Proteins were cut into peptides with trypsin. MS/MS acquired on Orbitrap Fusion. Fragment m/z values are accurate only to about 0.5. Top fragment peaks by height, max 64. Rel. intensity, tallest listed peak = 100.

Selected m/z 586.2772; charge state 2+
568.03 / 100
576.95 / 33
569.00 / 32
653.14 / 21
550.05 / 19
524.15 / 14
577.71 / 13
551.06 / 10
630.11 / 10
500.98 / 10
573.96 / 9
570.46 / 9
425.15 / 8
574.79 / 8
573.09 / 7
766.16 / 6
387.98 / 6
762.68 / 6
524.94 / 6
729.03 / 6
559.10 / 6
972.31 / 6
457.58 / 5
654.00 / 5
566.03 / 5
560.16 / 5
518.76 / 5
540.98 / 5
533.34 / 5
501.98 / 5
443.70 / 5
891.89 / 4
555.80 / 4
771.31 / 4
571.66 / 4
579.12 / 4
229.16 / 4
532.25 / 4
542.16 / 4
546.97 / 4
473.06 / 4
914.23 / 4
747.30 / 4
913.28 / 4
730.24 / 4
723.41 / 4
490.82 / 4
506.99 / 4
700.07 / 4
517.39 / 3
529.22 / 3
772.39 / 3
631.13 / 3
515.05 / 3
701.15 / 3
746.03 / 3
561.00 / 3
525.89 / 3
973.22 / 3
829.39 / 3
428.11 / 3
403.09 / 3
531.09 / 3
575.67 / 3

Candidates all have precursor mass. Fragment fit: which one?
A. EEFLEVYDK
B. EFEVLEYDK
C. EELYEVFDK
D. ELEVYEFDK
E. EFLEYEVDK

A
Matches (b and y ions) = 8 for A, 3 for B, 2 for C, 1 for D and 2 for E.

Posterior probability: 95%
Identified fragments:
| m/z | ion |
|---|---|
| 425.15 | y3 |
| 524.15 | y4 |
| 653.14 | y5 |
| 913.28 | y7 |
| 747.30 | b6 |
| 387.98 | b3-H2O |
| 500.98 | b4-H2O |
| 630.11 | b5-H2O |
| 576.95 | precursor-H2O²⁺ |
| 631.13 | b5-H2O isotope |
| 654.00 | y5 isotope |